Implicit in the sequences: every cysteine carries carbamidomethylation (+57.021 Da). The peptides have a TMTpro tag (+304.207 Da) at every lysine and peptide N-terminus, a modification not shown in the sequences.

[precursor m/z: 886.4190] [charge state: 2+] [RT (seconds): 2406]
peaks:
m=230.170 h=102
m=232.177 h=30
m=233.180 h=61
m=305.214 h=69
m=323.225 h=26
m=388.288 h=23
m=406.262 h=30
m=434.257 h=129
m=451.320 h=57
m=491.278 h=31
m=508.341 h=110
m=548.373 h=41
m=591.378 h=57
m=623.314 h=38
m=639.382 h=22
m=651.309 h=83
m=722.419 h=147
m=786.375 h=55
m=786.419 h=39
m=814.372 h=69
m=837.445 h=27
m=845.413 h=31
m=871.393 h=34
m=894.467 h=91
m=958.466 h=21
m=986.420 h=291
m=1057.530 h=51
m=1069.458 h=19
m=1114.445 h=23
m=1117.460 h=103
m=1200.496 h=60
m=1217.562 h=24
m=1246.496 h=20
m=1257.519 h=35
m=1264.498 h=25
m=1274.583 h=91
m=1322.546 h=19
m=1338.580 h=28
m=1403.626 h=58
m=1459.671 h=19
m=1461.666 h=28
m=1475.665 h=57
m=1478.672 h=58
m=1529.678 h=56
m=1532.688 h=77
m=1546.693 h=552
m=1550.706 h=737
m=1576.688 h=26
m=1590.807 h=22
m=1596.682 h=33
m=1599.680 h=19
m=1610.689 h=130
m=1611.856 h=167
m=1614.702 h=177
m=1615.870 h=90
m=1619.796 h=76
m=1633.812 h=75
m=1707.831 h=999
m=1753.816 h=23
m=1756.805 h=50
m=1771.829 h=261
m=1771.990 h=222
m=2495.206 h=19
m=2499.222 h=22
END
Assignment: EGCYGDMM[Oxidation]GK (possible) or EGCYGDM[Oxidation]MGK (possible)
Protein match: Versican core protein (Fragments) (Vcan, Q9ERB4); Position in protein: 215-224; Taxon: Rattus norvegicus; Precursor neutral mass: 1770.823 Da
Ion assignments under the best match: 986.420: b_6, 1771.829: p, 722.419: y_4-CH4SO, 434.257: b_1, 508.341: y_2, 1117.460: b_7, 894.467: y_6-CH4SO, 1274.583: y_9-CH4SO, 651.309: b_3, 814.372: b_4, 305.214: whole tag, 1200.496: b_8-CH4SO, 591.378: y_3-CH4SO, 451.320: y_1, 786.375: a_4, 1057.530: y_7-CH4SO, 786.419: y_4, 623.314: a_3, 1257.519: b_9-CH4SO, 871.393: b_5, 491.278: b_2, 406.262: a_1, 1338.580: y_9, 837.445: y_5-CH4SO, 1264.498: b_8, 1217.562: y_8-CH4SO, 958.466: y_6, 1246.496: b_8-H2O

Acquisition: Source species: Rattus norvegicus. Sample conditions: material: hippocampus; time: aged (70 weeks old at start); tmt mix: ethanol gavage and water gavage rats; fraction: 19. Protease for the digest: trypsin. The instrument in this experiment was Q Exactive HF.